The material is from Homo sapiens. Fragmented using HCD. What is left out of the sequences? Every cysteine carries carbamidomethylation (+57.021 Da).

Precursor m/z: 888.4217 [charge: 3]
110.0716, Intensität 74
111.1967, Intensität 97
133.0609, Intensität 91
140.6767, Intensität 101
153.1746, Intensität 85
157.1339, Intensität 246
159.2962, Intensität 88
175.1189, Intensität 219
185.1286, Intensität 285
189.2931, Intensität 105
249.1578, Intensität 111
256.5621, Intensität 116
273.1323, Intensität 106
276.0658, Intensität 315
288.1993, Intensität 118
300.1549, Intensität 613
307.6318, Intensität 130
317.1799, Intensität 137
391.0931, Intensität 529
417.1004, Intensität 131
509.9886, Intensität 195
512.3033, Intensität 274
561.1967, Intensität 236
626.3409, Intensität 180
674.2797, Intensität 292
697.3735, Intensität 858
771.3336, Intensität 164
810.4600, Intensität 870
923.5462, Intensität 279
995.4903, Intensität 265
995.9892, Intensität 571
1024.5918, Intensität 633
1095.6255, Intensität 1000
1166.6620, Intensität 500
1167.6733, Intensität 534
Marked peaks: 175.1189 (y1 +R) | 288.1993 (y2 +L) | 626.3409 (y5 +NHS) | 697.3735 (y6 +A) | 810.4600 (y7 +L) | 923.5462 (y8 +L) | 1024.5918 (y9 +T) | 1095.6255 (y10 +A) | 1166.6620 (y11 +A) | 995.4903 (y19^2+) | 185.1286 (b2 +LA) | 300.1549 (b3 +D) | 674.2797 (b6 +CDV) | 157.1339 (a2) | 276.0658 (internal-DC) | 391.0931 (internal-DCD) | 110.0716 (H immonium) | 995.9892 (y19^2+ iso1) | 1167.6733 (y11 iso1)
Hits:
#1 LADCDVSDSSCSSLAATLLANHSLR, near certain
Mods: only the fixed ones | Chemical formula: C107H179N33O42S2 | Explained intensity: 79% | Bonds covered: 12 of 24 | Protein's organism: Homo sapiens | Precursor neutral mass: 2662.243 Da